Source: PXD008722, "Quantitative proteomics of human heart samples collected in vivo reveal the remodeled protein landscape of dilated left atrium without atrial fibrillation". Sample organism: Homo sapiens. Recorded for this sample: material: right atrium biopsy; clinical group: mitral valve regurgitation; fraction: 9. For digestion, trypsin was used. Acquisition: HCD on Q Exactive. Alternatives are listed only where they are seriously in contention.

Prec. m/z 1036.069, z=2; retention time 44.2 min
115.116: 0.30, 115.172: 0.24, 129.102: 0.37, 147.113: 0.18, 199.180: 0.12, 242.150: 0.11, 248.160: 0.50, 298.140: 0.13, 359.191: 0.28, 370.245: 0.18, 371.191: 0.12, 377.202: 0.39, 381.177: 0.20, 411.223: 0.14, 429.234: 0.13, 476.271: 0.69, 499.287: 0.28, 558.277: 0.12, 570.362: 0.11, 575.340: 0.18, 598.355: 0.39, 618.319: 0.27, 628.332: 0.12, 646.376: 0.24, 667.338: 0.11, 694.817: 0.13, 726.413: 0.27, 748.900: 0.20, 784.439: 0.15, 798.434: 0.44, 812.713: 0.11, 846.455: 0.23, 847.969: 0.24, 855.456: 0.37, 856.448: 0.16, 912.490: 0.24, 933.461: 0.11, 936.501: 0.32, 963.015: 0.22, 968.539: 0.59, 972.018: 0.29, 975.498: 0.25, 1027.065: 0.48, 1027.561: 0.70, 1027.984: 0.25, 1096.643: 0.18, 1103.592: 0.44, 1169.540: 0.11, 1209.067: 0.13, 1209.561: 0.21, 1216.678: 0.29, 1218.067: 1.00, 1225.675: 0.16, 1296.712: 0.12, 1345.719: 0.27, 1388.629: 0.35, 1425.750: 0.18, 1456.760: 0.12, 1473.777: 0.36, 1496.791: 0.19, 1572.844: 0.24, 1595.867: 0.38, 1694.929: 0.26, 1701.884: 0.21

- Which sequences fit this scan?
  1. KAGIEVQEIKEAEAVVETK	very high

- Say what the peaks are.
  129.102 [y1-18], 147.113 [y1], 242.150 [int. AGI], 248.160 [y2], 359.191 [y3-18], 370.245 [b4], 371.191 [int. QEI], 377.202 [y3], 429.234 [int. VVET], 476.271 [y4], 499.287 [b5], 570.362 [a6], 575.340 [y5], 598.355 [b6], 646.376 [y6], 726.413 [b7], 748.900 [b14^2+], 798.434 [b15^2+], 846.455 [y8], 847.969 [b16^2+], 855.456 [b8], 912.490 [b17^2+], 936.501 [y17^2+], 963.015 [b18^2+], 968.539 [b9], 972.018 [y18^2+], 975.498 [y9], 1027.065 [parent-18^2+], 1027.561 [parent-17^2+], 1096.643 [b10], 1103.592 [y10], 1216.678 [y11], 1225.675 [b11], 1296.712 [b12], 1345.719 [y12], 1425.750 [b13], 1456.760 [y13-17], 1473.777 [y13], 1496.791 [b14], 1572.844 [y14], 1595.867 [b15], 1694.929 [b16], 1701.884 [y15]

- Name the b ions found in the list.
  b4, b5, b6, b7, b8, b9, b10, b11, b12, b13, b14, b15, b16, b17 and b18.

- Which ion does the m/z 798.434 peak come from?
  The peak at m/z 798.434 is the ion b15^2+, which here means the first 15 residues (KAGIEVQEIKEAEAV), charge 2+.